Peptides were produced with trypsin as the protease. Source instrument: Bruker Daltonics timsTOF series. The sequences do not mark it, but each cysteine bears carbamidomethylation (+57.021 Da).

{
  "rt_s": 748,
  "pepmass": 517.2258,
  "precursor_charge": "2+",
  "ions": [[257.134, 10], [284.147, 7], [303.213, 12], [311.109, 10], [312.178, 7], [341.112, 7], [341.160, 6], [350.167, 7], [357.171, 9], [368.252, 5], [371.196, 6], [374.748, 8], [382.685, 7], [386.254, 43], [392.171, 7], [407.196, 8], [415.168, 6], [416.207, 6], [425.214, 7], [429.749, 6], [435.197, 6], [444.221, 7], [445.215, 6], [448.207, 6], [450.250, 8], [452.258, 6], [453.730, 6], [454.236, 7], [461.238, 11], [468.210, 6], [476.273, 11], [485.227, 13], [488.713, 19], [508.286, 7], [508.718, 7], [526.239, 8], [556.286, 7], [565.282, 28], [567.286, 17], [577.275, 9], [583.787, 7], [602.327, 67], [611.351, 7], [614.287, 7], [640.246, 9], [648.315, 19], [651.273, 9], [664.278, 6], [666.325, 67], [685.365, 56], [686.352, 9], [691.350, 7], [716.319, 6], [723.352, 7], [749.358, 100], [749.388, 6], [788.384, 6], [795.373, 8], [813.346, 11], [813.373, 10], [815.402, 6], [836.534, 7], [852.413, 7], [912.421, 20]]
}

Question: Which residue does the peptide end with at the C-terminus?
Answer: Residue: arginine (R).

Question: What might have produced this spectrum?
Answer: GYM(ox)TDM(ox)KR (almost certain)

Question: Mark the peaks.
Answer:
y2	303.213
y3-CH4SO	386.254
y3	450.250
prec-CH4SO 2+	485.227
y7 2+	488.713
prec-NH3 2+	508.718
y4	565.282
y5-CH4SO	602.327
y5-H2O	648.315
y5	666.325
y6-CH4SO	749.358
y6	813.346
y7-CH4SO	912.421

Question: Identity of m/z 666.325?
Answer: That's y5 at m/z 666.325, in other words the last 5 residues (TDMKR), charge 1+.

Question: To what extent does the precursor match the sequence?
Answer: Calc. m/z 517.2257, error +0.2 ppm.

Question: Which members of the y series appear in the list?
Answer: y2, y3, y4, y5, y6 and y7.